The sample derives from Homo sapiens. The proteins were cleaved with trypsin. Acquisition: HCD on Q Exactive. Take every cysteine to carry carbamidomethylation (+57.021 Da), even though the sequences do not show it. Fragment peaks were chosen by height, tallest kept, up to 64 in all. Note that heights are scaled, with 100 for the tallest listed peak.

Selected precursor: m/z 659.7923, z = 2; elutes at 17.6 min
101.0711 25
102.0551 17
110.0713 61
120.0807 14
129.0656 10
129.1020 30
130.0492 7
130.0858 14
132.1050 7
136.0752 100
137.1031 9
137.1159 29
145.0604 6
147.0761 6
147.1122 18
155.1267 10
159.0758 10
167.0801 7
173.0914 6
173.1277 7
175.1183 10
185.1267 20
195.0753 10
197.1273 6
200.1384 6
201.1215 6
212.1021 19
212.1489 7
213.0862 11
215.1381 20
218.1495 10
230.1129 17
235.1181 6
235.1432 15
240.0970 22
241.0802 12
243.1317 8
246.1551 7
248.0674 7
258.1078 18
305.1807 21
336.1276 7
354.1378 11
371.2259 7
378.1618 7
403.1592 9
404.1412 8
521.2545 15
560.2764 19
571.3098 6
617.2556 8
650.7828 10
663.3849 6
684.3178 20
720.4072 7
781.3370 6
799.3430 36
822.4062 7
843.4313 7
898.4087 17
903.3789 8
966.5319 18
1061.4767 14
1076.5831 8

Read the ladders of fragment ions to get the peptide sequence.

Taking the precursor at m/z 659.7923 with its charge of 2+, we get a neutral mass of 1317.570 Da.

y series, C-terminal end first, starting from the mass of water plus a proton (19.018):
y1 147.1122: +128.0944 = K
y2 218.1495: +71.0373 = A
y3 305.1807: +87.0312 = S
y5 521.2545: +216.0738 = a gap, perhaps D + T, or E + S
y6 684.3178: +163.0633 = Y
y7 799.3430: +115.0252 = D
y8 898.4087: +99.0657 = V
y9 1061.4767: +163.0680 = Y
Last y -> MH+ (whole peptide): 257.10 = a gap, perhaps A + W, or C(+57.02) + P, or E + Q

These singly charged ions give only part of the sequence: (257.10 Da)YVDY(216.0738 Da)SAK.

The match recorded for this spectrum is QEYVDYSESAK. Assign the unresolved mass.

257.10: QE, 257.101 by calculation
216.0738: SE, 216.075 by calculation
Calculated mass 1317.572 Da; observed 1317.570 Da.

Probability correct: 0.99
Peak labels: y1 147.1122, y2 218.1495, y3 305.1807, y5 521.2545, y6 684.3178, y7 799.3430, y8 898.4087, y9 1061.4767, b2 258.1078, y1-H2O 129.1020, y1-NH3 130.0858, y2-H2O 200.1384, y2-NH3 201.1215, y7-H2O 781.3370, b2-H2O 240.0970, b2-NH3 241.0802, b3-H2O 403.1592, b3-NH3 404.1412, b5-H2O 617.2556, a1 101.0711, a2 230.1129, precursor-H2O++ 650.7828, int. SA 159.0758, int. YVD 378.1618, Imm-E 102.0551, Imm-Y 136.0752